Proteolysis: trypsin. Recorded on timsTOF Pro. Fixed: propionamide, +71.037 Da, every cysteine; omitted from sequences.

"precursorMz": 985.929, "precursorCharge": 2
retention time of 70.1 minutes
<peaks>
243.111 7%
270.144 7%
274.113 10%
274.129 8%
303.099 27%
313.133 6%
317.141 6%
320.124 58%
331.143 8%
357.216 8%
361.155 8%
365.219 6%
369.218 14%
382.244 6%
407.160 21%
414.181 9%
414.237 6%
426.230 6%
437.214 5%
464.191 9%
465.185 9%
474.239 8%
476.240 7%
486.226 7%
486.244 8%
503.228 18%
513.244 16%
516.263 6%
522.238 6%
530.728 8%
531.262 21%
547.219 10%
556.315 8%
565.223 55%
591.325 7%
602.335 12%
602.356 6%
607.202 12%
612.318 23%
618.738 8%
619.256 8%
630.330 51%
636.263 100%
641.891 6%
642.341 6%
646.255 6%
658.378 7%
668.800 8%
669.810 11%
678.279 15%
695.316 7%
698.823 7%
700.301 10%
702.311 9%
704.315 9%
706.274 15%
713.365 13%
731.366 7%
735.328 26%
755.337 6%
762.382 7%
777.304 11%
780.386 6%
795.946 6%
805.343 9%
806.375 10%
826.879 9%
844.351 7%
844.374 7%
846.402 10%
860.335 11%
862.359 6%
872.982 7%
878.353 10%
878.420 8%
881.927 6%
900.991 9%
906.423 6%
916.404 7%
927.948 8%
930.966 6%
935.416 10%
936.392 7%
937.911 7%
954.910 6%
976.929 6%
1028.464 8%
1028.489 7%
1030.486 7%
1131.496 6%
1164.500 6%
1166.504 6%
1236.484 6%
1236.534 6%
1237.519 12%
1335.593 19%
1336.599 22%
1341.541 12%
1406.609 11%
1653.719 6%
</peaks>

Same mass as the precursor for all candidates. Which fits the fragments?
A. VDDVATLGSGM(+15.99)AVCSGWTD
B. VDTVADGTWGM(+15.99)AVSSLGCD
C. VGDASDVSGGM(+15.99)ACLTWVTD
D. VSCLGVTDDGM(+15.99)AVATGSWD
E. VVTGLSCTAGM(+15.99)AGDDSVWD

VSCLGVTDDGM(+15.99)AVATGSWD, option D. How many b and y ions match? 2 for A, 2 for B, 0 for C, 16 for D and 3 for E.

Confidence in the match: almost certain
Ion assignments: 320.12 (y2), 331.14 (int GSW), 361.16 (b3), 407.16 (y3), 474.24 (b4), 513.24 (b5-18), 531.26 (b5), 547.22 (y5-18), 565.22 (y5), 602.34 (a6), 612.32 (b6-18), 630.33 (b6), 636.26 (y6), 713.37 (b7-18), 731.37 (b7), 735.33 (y7), 806.38 (y8), 846.40 (b8), 976.93 (precursor-18^2+), 1236.53 (b12), 1335.59 (b13), 1336.60 (b13 isotope), 1341.54 (y13), 1406.61 (b14)